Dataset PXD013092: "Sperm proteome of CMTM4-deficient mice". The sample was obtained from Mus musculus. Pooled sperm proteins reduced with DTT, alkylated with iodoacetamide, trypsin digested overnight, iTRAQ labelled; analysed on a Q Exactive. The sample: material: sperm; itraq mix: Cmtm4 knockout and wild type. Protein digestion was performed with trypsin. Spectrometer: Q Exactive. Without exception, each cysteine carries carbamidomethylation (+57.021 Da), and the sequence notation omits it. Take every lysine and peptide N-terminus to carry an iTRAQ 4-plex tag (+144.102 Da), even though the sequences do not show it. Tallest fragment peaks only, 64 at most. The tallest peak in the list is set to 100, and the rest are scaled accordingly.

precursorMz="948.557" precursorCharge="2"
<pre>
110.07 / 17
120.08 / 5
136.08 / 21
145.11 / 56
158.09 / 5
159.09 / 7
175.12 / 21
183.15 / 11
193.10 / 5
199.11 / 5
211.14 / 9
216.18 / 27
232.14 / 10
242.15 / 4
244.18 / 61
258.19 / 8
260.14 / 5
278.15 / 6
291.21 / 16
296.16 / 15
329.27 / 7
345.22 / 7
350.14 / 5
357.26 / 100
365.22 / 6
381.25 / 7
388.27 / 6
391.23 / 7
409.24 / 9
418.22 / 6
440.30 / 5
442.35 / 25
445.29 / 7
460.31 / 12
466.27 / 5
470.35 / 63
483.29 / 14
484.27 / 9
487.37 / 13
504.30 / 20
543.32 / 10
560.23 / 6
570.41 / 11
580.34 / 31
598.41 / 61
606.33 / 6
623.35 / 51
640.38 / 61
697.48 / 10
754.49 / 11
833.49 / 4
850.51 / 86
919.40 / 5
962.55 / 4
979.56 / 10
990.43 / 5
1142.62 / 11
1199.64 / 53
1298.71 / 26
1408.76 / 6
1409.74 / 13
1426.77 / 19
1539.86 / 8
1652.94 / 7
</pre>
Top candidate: VLIQVGYEPLPPTIGR
Confidence: 99%
Modified residues: only the fixed ones | Elemental formula: C86[13C]3H146N21[15N]O23 | Monoisotopic mass: 1895.1002 Da | Share of listed intensity explained: 80% | Backbone bonds with an ion: 13 of 15 | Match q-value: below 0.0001 | Measured neutral mass: 1895.099 Da | Order not shown by the fragments: P9-L10, P12-T13
Matched peaks:
* 357.26 = b2
* 850.51 = y8
* 470.35 = b3
* 598.41 = b4
* 244.18 = b1
* 640.38 = y6
* 145.11 = whole tag
* 1199.64 = y11
* 623.35 = y6-NH3
* 216.18 = a1
* 1298.71 = y12
* 442.35 = a3
* 136.08 = Imm-Y
* 175.12 = y1
* 1426.77 = y13
* 296.16 = internal PPT
* 1409.74 = y13-NH3
* 570.41 = a4
* 183.15 = internal PL-CO
* 1142.62 = y10
* 754.49 = b6
* 232.14 = y2
* 543.32 = y5
* 979.56 = y9
* 697.48 = b5
* 409.24 = internal LPPT
* 211.14 = internal PL
* 1539.86 = y14
* 345.22 = y3
* 1652.94 = y15
* 329.27 = a2
* 1408.76 = y13-H2O
* 278.15 = internal PPT-H2O
* 199.11 = internal PT
* 158.09 = y1-NH3
* 466.27 = internal PPTIG
* 350.14 = internal GYE
* 833.49 = y8-NH3
* 242.15 = internal IQ